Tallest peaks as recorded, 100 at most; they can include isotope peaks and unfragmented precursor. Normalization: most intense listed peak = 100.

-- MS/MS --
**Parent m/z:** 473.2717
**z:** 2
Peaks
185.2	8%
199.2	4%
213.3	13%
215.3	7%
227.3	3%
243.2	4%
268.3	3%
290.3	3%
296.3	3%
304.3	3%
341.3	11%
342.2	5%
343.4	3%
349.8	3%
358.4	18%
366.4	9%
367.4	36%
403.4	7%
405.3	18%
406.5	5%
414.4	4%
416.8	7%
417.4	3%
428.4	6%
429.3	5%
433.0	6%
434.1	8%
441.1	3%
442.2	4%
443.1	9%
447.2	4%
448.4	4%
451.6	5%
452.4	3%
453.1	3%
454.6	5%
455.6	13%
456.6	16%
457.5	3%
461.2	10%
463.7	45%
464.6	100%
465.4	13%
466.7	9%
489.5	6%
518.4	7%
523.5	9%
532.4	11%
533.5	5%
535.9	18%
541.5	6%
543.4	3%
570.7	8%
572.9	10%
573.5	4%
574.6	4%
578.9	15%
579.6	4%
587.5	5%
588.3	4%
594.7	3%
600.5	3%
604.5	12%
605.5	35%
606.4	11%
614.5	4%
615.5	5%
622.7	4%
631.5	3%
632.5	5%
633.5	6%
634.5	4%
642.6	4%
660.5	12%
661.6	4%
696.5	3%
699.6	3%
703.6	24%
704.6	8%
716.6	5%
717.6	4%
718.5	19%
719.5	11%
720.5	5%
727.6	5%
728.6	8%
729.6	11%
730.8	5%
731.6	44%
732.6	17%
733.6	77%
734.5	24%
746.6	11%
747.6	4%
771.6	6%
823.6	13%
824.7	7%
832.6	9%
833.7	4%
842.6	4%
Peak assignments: 304.3 is y(2) +ER, 405.3 is y(3) +T, 518.4 is y(4) +I, 605.5 is y(5) +S, 733.6 is y(6) +Q, 367.4 is y(6) 2+, 832.6 is y(7) +V, 213.3 is b(2) +LV, 341.3 is b(3) +Q, 428.4 is b(4) +S, 541.5 is b(5) +I, 464.6 is precursor-H2O 2+, 406.5 is y(3) 13C, 606.4 is y(5) 13C, 734.5 is y(6) 13C, 833.7 is y(7) 13C
ID: LVQSITER - confident, 99%
Calculated monoisotopic mass: 944.5291 Da; Matched intensity: 36%; Cleavages seen: 6 of 7

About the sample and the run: Source organism: Selaginella moellendorffii. Recorded for this sample: run type: fraction series; material: green tissue; extract: native protein extract, size exclusion chromatography; fraction: SEC fraction 23. Protease used: trypsin. Data were collected on Orbitrap Fusion Lumos. Fragment m/z values are accurate only to about 0.5.